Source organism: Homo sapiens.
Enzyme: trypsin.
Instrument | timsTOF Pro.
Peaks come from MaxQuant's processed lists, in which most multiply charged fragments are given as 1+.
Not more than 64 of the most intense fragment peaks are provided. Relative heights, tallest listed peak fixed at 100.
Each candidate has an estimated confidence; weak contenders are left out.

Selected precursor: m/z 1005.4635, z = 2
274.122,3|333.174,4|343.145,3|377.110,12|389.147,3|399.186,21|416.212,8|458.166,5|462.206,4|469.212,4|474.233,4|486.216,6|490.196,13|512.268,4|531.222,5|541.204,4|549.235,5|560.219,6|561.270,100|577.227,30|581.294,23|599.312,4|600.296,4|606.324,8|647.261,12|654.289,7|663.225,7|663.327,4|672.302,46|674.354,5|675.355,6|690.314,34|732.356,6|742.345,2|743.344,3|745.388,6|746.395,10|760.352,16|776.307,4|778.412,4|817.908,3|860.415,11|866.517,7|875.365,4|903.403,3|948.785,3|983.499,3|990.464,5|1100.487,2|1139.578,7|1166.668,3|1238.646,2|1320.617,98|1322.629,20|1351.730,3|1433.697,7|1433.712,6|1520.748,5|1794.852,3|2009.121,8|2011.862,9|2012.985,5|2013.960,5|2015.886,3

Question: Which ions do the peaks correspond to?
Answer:
ion	m/z
y3	333.174
y5	561.270
y6	674.354
y7	745.388
y8	860.415
y12	1320.617
y13	1433.697
y14	1520.748
b3	377.110
b4	490.196
b5	577.227
b6	690.314
b6-H2O	672.302
a5	549.235
int(C[Carbamidomethyl]L)	274.122
int(DC[Carbamidomethyl]L)	389.147

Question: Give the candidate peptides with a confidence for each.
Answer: {"TDC[Carbamidomethyl]LSLPSFEN[Deamidated]AIPMGEK": 0.99}

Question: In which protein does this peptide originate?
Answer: Complement factor H (CFH, P08603), residues 987 to 1004.

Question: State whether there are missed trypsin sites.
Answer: No.